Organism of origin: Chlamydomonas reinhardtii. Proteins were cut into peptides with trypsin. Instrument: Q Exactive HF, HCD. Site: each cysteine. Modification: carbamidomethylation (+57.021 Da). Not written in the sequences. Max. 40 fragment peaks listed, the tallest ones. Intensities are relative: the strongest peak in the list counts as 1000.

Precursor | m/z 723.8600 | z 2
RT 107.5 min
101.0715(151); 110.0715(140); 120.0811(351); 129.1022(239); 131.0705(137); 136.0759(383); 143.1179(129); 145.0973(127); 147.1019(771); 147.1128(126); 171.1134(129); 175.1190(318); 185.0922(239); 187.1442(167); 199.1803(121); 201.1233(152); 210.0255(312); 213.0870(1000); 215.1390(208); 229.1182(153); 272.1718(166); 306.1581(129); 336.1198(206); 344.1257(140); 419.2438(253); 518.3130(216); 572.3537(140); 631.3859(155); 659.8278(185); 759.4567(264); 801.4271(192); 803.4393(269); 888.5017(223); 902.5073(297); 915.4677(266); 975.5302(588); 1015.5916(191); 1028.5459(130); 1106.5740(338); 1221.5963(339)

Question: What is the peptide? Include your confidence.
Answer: GAPDMSEQLVLMR [confident, 99%]

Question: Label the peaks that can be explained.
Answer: y1 +R = 175.1190 | y2 +M = 306.1581 | y3 +L = 419.2438 | y4 +V = 518.3130 | y6 +QL = 759.4567 | y7 +E = 888.5017 | y8 +S = 975.5302 | y9 +M = 1106.5740 | y10 +D = 1221.5963 | y11^2 +P = 659.8278 | a2 = 101.0715 | PDM internal = 344.1257

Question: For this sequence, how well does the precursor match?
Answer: Theoretical m/z = 723.8576, thus error = +3.3 ppm.

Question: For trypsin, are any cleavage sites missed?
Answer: No missed cleavages.

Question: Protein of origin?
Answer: Dynein-1-alpha heavy chain, flagellar inner arm I1 complex (DHC1, Q9SMH3), residues 2148 to 2160; the same sequence is also encoded elsewhere (other genes: 1).